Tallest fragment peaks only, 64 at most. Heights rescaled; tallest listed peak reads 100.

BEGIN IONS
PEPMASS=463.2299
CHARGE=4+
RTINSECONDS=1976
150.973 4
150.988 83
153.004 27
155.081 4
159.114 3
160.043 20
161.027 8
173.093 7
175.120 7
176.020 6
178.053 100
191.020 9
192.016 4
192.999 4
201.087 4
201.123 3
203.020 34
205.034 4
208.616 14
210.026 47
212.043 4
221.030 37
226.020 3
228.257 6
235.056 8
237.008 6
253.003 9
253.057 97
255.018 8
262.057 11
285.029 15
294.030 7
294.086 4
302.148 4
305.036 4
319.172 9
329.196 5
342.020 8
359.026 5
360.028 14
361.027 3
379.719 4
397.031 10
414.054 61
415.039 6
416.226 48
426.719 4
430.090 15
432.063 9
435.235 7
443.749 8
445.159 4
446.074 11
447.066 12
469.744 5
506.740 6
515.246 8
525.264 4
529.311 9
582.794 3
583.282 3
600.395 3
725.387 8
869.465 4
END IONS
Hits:
* [+57.0215]-RKAEQAQC[+57.0215]YELPSGR (25%)
Neutral mass: 1848.890 Da
Fragment annotation: 416.226 is y4, 208.616 is y4²⁺, 529.311 is y5, 319.172 is y3, 515.246 is b8²⁺, 435.235 is b7²⁺, 175.120 is y1, 506.740 is b8-NH3²⁺, 869.465 is b7, 302.148 is y3-NH3, 426.719 is b7-NH3²⁺

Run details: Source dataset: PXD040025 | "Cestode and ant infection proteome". Sample organism: Temnothorax nylanderi. Cleavage enzyme: trypsin. The instrument in this experiment was Q Exactive HF; ions were fragmented by HCD.